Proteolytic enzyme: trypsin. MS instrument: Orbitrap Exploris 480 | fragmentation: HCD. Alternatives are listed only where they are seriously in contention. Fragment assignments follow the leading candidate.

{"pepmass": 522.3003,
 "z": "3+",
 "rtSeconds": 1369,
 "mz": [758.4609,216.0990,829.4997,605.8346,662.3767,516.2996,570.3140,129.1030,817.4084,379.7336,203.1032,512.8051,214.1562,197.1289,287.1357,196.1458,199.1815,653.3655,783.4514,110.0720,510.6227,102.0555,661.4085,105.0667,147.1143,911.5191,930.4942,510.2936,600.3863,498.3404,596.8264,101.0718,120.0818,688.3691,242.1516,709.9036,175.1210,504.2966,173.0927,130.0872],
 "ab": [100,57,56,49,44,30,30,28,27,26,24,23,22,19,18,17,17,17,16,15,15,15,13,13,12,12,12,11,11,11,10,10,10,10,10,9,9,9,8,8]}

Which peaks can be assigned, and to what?
y1	147.11
y6	783.45
y7	911.52
y8 2+	512.81
y9 2+	570.31
y10 2+	605.83
y11 2+	662.38
b2	242.15
b12 2+	709.90
y1-H2O	129.10
y1-NH3	130.09
y8-NH3 2+	504.30
y10-H2O 2+	596.83
y11-H2O 2+	653.37
a1	101.07
a2	214.16
precursor-H2O 3+	516.30
imm. E	102.06
imm. H	110.07

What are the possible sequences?
QILADLQTIREHK
Conf.: firm, 99%

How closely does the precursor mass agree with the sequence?
The mass error is +3.7 ppm, as the calculated m/z is 522.2984.

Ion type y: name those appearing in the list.
y1, y6, y7, y8, y9, y10 and y11.